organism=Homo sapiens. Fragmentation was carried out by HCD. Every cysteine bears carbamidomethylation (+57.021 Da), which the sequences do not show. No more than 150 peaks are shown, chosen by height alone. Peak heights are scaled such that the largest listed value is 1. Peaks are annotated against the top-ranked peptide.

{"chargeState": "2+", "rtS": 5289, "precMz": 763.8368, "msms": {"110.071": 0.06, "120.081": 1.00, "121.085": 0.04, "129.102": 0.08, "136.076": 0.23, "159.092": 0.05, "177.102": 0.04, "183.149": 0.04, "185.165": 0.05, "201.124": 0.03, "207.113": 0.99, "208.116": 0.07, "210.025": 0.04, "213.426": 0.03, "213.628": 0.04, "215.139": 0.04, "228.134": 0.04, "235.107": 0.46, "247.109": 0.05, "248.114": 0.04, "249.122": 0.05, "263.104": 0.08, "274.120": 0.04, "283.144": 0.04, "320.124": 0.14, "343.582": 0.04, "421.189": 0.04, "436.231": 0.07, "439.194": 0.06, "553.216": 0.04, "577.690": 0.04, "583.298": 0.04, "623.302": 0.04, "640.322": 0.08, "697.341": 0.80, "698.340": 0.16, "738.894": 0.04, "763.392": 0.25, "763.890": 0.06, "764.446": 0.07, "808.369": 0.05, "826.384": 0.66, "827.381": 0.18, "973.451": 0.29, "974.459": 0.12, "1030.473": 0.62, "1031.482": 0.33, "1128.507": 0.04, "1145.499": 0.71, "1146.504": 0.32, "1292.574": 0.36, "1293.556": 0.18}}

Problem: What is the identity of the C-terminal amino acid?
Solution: Arginine [R].

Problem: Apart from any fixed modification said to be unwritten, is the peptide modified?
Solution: No, none.

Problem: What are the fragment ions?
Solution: y3 +NFR 436.231, y4 +F 583.298, y5 +G 640.322, y6 +G 697.341, y7 +E 826.384, y8 +F 973.451, y9 +G 1030.473, y10 +D 1145.499, y11 +F 1292.574, b2 +SF 235.107, y7-H2O 808.369, a2 207.113, int FD 263.104, int FDG 320.124, F immonium 120.081, F immonium M+1 121.085, a2 M+1 208.116, y6 M+1 698.340, y7 M+1 827.381, y8 M+1 974.459, y9 M+1 1031.482, y10 M+1 1146.504

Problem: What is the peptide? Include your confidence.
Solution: {"SFFDGFEGGFNFR": "99%"}

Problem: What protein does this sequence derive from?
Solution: Laminin subunit alpha-4 (LAMA4, Q16363), residues 1252 to 1264.

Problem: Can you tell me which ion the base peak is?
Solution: Peak m/z 120.081 -> F immonium: the immonium ion of phenylalanine.